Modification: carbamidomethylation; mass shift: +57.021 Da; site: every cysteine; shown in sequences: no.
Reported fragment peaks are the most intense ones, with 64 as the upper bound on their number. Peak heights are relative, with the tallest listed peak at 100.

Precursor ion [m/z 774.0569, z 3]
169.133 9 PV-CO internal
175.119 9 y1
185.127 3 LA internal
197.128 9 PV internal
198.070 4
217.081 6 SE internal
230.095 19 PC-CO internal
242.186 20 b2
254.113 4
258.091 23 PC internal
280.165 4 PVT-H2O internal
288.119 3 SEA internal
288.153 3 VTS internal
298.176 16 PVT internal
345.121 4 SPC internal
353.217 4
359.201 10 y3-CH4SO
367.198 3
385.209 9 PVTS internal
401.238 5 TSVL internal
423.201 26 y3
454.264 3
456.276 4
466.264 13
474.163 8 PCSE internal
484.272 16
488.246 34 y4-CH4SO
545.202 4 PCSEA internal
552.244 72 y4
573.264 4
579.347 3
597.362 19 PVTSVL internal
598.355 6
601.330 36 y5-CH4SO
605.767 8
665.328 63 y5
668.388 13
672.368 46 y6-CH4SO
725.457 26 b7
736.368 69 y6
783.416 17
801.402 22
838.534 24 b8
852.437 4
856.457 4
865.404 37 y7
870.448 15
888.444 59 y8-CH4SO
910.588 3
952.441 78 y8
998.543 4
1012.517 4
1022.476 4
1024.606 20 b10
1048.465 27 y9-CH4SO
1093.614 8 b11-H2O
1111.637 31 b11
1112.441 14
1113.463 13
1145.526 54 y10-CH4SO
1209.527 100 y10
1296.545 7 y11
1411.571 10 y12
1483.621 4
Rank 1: LKPVTSVLADSPCSEAIETM[Oxidation]R (firm, 99%)
Modifications: oxidation on M20; Elemental formula: C97H166N26O35S2; Calculated monoisotopic mass: 2319.1450 Da; Mass error: +1.7 ppm; Bonds covered: 13 of 20; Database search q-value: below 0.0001; Source protein: Cystathionine beta-synthase (SMACR_09602, A0A8S8ZJL7); Location: 383-403

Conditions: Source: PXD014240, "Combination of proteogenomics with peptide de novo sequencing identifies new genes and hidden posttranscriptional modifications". The sample was prepared from Sordaria macrospora. For digestion, trypsin was used.